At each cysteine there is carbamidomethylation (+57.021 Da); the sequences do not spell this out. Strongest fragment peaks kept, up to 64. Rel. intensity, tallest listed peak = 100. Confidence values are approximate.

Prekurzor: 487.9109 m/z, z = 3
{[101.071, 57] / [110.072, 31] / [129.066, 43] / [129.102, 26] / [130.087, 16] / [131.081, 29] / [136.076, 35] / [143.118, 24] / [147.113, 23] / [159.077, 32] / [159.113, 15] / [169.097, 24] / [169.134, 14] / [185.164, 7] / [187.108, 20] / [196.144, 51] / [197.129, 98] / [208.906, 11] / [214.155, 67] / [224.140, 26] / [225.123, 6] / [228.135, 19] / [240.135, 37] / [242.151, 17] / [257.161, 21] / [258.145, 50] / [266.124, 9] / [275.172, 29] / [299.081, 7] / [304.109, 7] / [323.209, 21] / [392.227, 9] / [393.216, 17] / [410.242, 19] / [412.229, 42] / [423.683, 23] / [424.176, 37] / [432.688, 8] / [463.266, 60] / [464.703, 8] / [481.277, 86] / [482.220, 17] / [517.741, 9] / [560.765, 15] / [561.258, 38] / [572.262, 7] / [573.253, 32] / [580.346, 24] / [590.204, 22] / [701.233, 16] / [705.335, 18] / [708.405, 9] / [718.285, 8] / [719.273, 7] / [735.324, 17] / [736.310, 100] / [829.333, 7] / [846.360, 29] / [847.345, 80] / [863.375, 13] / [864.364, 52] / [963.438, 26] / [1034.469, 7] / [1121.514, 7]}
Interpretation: QIVSAVQ[Deamidated]YCHQK
Confidence in the match: weak, 50%
Precursor neutral mass: 1460.711 Da
Ion assignments:
a1: 101.07
imm H: 110.07
y1-H2O: 129.10
y1-NH3: 130.09
int SA-CO: 131.08
imm Y: 136.08
y1: 147.11
int SA: 159.08
int VS-CO: 159.11
int VS-H2O: 169.10
int VS: 187.11
a2: 214.16
b2-H2O: 224.14
b2-NH3: 225.12
b2: 242.15
y2-H2O: 257.16
y2-NH3: 258.15
int HQ: 266.12
y2: 275.17
b3-H2O: 323.21
b4-H2O: 410.24
y3: 412.23
y6-NH3(2+): 424.18
y6(2+): 432.69
b5-H2O: 481.28
y7(2+): 482.22
y8(2+): 517.74
y9(2+): 561.26
y4: 572.26
b6-H2O: 580.35
int Q[Deamidated]YCH: 590.20
y5: 735.32
y6-NH3: 847.35
y6: 864.36
y7: 963.44
y8: 1034.47
y9: 1121.51

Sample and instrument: Sample origin: Homo sapiens. Proteins were cut into peptides with trypsin. For these measurements the instrument was Q Exactive HF and fragmentation was done by HCD.